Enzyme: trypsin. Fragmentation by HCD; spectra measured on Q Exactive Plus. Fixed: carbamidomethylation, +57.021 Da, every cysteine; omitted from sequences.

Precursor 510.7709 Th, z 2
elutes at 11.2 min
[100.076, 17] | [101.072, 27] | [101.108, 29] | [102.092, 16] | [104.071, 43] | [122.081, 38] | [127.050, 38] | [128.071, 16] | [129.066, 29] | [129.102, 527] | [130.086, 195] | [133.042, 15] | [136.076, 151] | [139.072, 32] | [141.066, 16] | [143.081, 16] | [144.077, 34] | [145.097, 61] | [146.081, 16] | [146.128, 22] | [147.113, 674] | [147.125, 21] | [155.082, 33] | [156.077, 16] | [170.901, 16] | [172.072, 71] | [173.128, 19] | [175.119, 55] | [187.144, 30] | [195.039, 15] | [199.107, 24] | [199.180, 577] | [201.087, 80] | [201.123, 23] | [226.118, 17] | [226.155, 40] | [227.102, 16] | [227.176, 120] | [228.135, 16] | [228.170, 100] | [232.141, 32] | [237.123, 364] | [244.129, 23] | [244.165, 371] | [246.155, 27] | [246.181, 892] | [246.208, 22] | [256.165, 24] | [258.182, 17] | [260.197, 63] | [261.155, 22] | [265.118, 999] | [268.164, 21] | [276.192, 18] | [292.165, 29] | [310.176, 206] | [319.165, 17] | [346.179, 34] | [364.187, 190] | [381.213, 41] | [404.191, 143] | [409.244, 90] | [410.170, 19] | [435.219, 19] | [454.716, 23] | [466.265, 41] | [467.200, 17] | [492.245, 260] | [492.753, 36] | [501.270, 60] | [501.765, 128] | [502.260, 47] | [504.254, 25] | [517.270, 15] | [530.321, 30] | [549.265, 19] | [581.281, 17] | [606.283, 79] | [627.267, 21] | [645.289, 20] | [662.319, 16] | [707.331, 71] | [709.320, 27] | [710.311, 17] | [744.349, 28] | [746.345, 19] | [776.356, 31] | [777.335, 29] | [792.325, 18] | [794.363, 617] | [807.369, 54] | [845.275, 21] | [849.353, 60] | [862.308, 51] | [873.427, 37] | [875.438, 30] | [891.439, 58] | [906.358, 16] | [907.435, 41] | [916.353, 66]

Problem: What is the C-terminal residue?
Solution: Lysine, symbol K.

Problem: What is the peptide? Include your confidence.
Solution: LISTGNNSSK - very strong

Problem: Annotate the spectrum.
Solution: 101.11 -> Imm-K; 129.10 -> y1-H2O+; 130.09 -> y1-NH3+; 147.11 -> y1+; 199.18 -> a2+; 227.18 -> b2+; 435.22 -> y4+; 501.77 -> precursor-H2O++; 502.26 -> precursor-NH3++; 549.27 -> y5+; 606.28 -> y6+; 707.33 -> y7+; 776.36 -> y8-H2O+; 777.34 -> y8-NH3+; 794.36 -> y8+

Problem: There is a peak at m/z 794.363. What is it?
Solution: The peak at m/z 794.363 comes from y8+, that is, the last 8 residues (STGNNSSK), charge 1+.

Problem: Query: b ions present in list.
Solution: b2.